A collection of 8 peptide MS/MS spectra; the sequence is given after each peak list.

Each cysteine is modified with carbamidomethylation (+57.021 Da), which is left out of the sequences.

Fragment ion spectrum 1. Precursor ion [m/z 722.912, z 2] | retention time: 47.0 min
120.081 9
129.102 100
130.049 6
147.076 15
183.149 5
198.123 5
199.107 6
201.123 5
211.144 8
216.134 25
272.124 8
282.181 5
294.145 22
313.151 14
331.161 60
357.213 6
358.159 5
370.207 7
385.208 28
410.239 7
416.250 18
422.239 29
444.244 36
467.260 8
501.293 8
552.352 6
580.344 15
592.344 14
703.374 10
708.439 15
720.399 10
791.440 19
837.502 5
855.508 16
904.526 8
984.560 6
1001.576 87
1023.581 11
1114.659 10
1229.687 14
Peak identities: 147.076 [y(1)]; 294.145 [y(2)]; 422.239 [y(3)]; 592.344 [y(5)]; 720.399 [y(6)]; 791.440 [y(7)]; 904.526 [y(8)]; 1001.576 [y(9)]; 501.293 [y(9)++]; 1114.659 [y(10)]; 1229.687 [y(11)]; 216.134 [b(2)]; 331.161 [b(3)]; 444.244 [b(4)]; 1023.581 [b(10)]; 130.049 [y(1)-NH3]; 703.374 [y(6)-NH3]; 198.123 [b(2)-H2O]; 199.107 [b(2)-NH3]; 313.151 [b(3)-H2O]; 416.250 [a(4)]; 183.149 [int. LP-CO]; 211.144 [int. LP]; 282.181 [int. PLA]; 357.213 [int. KDL]; 370.207 [int. LAQG]; 410.239 [int. PLAQ]; 467.260 [int. PLAQG]; 580.344 [int. PLAQGI]; 120.081 [imm. F]
Possible peptides:
#1 SKDLPLAQGIKFQ | 99%
PTMs: none
Measured neutral mass: 1443.809 Da
Residues whose order the peaks leave open: S1-K2, G9-I10

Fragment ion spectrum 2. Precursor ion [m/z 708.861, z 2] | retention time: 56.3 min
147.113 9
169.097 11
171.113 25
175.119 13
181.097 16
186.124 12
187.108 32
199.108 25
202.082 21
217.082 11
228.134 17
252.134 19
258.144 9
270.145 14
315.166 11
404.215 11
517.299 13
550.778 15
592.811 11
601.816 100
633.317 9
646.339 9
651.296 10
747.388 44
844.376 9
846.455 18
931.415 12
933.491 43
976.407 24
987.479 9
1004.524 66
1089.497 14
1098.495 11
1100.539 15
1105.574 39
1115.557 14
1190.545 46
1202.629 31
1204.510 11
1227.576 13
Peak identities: 147.113 [y(1)]; 404.215 [y(3)]; 517.299 [y(4)]; 646.339 [y(5)]; 747.388 [y(6)]; 846.455 [y(7)]; 933.491 [y(8)]; 1004.524 [y(9)]; 1105.574 [y(10)]; 1202.629 [y(11)]; 601.816 [y(11)++]; 258.144 [y(2)-H2O]; 592.811 [y(11)-H2O++]; 187.108 [a(2)]; 171.113 [int. PT-CO]; 181.097 [int. PT-H2O]; 199.108 [int. PT]; 252.134 [int. PTA-H2O]; 270.145 [int. PTA]
Possible peptides:
#1 DVPTASVTEIQEK | 90%
PTMs: none
Measured neutral mass: 1415.707 Da
Residues whose order the peaks leave open: D1-V2, Q11-E12

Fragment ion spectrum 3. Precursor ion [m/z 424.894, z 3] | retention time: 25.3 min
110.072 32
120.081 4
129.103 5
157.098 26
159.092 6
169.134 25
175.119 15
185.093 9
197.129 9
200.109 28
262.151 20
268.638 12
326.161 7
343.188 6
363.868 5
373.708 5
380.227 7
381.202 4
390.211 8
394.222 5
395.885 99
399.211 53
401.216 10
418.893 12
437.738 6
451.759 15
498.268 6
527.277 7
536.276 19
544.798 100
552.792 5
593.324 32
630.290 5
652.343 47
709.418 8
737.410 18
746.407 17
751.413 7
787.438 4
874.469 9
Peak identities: 175.119 [y(1)]; 262.151 [y(2)]; 399.211 [y(3)]; 200.109 [y(3)++]; 268.638 [y(4)++]; 746.407 [y(6)]; 373.708 [y(6)++]; 451.759 [y(7)++]; 544.798 [y(8)++]; 593.324 [y(9)++]; 395.885 [y(9)+++]; 185.093 [b(2)]; 527.277 [b(4)]; 737.410 [b(6)]; 874.469 [b(7)]; 437.738 [b(7)++]; 381.202 [y(3)-H2O]; 157.098 [a(2)]; 709.418 [a(6)]; 418.893 [precursor-H2O+++]; 343.188 [int. WR]; 787.438 [int. PWRPLH]; 110.072 [imm. H]; 159.092 [imm. W]
Possible peptides:
#1 SPWRPLHHSR | 99%
PTMs: none
Measured neutral mass: 1271.660 Da
Residues whose order the peaks leave open: P5-L6

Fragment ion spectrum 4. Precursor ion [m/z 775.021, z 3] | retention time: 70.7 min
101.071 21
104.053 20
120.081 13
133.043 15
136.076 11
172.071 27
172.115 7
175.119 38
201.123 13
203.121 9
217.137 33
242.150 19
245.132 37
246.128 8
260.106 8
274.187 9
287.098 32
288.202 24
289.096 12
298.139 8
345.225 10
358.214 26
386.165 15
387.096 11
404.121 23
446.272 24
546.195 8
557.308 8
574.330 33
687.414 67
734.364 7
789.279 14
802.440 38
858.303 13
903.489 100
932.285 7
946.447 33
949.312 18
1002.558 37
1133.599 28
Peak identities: 175.119 [y(1)]; 274.187 [y(2)]; 345.225 [y(3)]; 446.272 [y(4)]; 574.330 [y(5)]; 687.414 [y(6)]; 802.440 [y(7)]; 903.489 [y(8)]; 1002.558 [y(9)]; 1133.599 [y(10)]; 172.071 [b(2)]; 287.098 [b(3)]; 386.165 [b(4)]; 546.195 [b(5)]; 789.279 [b(7)]; 949.312 [b(8)]; 557.308 [y(5)-NH3]; 932.285 [b(8)-NH3]; 201.123 [int. VT]; 242.150 [int. IQ]; 260.106 [int. VC]; 289.096 [int. CQ]; 404.121 [int. CQD]; 101.071 [imm. Q]; 104.053 [imm. M]; 133.043 [imm. C(cam)]
Possible peptides:
#1 NGDVCQDCIQMVTDIQTAVR | 99%
PTMs: only the fixed ones
Measured neutral mass: 2322.041 Da
Residues whose order the peaks leave open: N1-G2, Q6-D7, I9-Q10

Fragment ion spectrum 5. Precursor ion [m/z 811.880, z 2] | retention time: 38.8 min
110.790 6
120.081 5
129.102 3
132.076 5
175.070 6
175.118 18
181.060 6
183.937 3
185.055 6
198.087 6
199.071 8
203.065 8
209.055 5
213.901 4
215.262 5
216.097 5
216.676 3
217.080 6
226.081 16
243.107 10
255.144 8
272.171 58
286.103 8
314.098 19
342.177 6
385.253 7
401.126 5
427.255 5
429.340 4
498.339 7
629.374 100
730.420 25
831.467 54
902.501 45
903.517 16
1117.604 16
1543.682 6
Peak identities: 175.118 [y(1)]; 272.171 [y(2)]; 385.253 [y(3)]; 629.374 [y(5)]; 730.420 [y(6)]; 831.467 [y(7)]; 902.501 [y(8)]; 1117.604 [y(10)]; 203.065 [b(2)]; 255.144 [y(2)-NH3]; 185.055 [b(2)-H2O]; 314.098 [b(3)-H2O]; 401.126 [b(4)-H2O]; 175.070 [a(2)]; 198.087 [int. SQ-H2O]; 199.071 [int. SE-H2O]; 216.097 [int. SQ]; 217.080 [int. SE]; 120.081 [imm. F]
Possible peptides:
#1 N[+0.9840]SESSSQATTPFLPR | 99%
PTMs: deamidation on N1
Measured neutral mass: 1621.745 Da
Residues whose order the peaks leave open: N1-S2, E3-S5, S6-Q7, P11-F12

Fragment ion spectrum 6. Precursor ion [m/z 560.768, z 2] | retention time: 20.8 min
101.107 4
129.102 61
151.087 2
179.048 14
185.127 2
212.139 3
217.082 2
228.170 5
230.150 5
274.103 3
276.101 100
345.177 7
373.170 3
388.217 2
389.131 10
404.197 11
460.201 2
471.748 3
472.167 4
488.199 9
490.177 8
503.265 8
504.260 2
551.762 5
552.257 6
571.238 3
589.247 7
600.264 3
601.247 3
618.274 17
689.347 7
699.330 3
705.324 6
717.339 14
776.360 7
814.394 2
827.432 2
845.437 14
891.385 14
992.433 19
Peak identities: 179.048 [y(1)]; 276.101 [y(2)]; 404.197 [y(3)]; 503.265 [y(4)]; 705.324 [y(6)]; 776.360 [y(7)]; 891.385 [y(8)]; 992.433 [y(9)]; 230.150 [b(2)]; 345.177 [b(3)]; 618.274 [b(6)]; 717.339 [b(7)]; 845.437 [b(8)]; 471.748 [b(9)++]; 212.139 [b(2)-H2O]; 600.264 [b(6)-H2O]; 601.247 [b(6)-NH3]; 699.330 [b(7)-H2O]; 827.432 [b(8)-H2O]; 101.107 [a(1)]; 689.347 [a(7)]; 551.762 [precursor-H2O++]; 552.257 [precursor-NH3++]; 217.082 [int. TD]; 228.170 [int. VK]; 274.103 [int. DAS]; 373.170 [int. ASDV]; 389.131 [int. DASD]
Possible peptides:
#1 KTDASDVKPC | 99%
PTMs: only the fixed ones
Measured neutral mass: 1119.521 Da
Residues whose order the peaks leave open: S5-D6

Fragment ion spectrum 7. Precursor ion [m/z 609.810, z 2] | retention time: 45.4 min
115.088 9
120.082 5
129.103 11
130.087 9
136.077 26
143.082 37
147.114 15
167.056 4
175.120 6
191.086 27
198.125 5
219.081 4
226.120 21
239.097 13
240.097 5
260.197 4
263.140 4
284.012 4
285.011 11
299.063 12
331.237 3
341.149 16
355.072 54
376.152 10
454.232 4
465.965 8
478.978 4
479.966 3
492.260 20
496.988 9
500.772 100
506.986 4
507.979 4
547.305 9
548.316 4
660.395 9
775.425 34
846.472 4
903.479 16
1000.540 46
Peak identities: 147.114 [y(1)]; 260.197 [y(2)]; 331.237 [y(3)]; 547.305 [y(5)]; 660.395 [y(6)]; 775.425 [y(7)]; 903.479 [y(8)]; 1000.540 [y(9)]; 500.772 [y(9)++]; 219.081 [b(2)]; 129.103 [y(1)-H2O]; 130.087 [y(1)-NH3]; 492.260 [y(9)-NH3++]; 191.086 [a(2)]; 198.125 [int. PQ-CO]; 226.120 [int. PQ]; 341.149 [int. PQD]; 454.232 [int. PQDL]
Possible peptides:
#1 SMPQDLSEALK | 99%
PTMs: none
Measured neutral mass: 1217.605 Da
Residues whose order the peaks leave open: S1-M2, S7-E8

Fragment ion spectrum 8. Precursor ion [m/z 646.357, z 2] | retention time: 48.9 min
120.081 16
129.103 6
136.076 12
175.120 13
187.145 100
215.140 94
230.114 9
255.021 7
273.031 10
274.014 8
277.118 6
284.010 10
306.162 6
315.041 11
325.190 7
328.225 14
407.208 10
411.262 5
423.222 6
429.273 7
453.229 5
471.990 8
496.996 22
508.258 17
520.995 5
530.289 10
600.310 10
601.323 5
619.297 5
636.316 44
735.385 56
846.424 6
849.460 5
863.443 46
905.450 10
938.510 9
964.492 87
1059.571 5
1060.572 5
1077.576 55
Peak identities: 175.120 [y(1)]; 306.162 [y(2)]; 407.208 [y(3)]; 508.258 [y(4)]; 636.316 [y(5)]; 735.385 [y(6)]; 863.443 [y(7)]; 964.492 [y(8)]; 1077.576 [y(9)]; 215.140 [b(2)]; 328.225 [b(3)]; 429.273 [b(4)]; 846.424 [y(7)-NH3]; 423.222 [y(7)-H2O++]; 1059.571 [y(9)-H2O]; 530.289 [y(9)-H2O++]; 411.262 [b(4)-H2O]; 187.145 [a(2)]; 230.114 [int. TQ]; 1060.572 [y(9)-H2O M+1]
Possible peptides:
#1 TLLTQVQTTMR | 99%
PTMs: none
Measured neutral mass: 1290.699 Da
Residues whose order the peaks leave open: T1-L2

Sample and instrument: Sample source (organism): Homo sapiens. Note that fragmentation was by HCD.